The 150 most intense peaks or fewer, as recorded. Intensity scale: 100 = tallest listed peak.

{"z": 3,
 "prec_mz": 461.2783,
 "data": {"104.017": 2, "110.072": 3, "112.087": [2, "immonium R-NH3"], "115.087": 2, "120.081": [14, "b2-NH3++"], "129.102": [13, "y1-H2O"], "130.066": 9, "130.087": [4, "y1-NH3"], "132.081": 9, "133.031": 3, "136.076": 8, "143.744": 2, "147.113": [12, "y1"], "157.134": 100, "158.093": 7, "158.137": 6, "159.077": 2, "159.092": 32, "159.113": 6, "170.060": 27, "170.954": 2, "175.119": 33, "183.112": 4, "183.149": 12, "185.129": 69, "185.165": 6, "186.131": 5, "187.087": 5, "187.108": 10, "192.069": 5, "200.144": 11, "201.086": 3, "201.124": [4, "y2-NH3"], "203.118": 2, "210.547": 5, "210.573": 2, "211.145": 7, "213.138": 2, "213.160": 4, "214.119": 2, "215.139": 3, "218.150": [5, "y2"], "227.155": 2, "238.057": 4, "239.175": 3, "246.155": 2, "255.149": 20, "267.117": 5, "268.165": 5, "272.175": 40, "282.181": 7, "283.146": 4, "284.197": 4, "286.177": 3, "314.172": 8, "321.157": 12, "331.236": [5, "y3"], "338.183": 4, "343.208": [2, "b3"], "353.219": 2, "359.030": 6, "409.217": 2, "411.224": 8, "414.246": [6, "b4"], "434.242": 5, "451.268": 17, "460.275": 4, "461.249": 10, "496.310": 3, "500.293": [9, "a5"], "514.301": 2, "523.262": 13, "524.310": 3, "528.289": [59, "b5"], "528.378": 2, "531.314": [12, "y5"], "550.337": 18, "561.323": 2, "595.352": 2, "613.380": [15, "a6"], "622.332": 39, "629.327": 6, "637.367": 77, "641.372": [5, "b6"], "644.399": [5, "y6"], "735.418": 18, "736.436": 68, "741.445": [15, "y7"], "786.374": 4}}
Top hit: RVSANLPLAELAK
Reliability: probable
Modifications: none
Molecular formula: C61H108N18O18
Monoisotopic mass: 1380.8089 Da
Precursor mass error: +3.0 ppm
Observed mass: 1380.813 Da
Order not shown by the fragments: R1-S3, A9-E10

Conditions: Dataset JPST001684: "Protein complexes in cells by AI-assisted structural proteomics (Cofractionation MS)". Species: Bacillus subtilis subsp. subtilis str. 168. Experimental condition: strain: 168. The digesting enzyme was trypsin. Spectrometer: Q Exactive.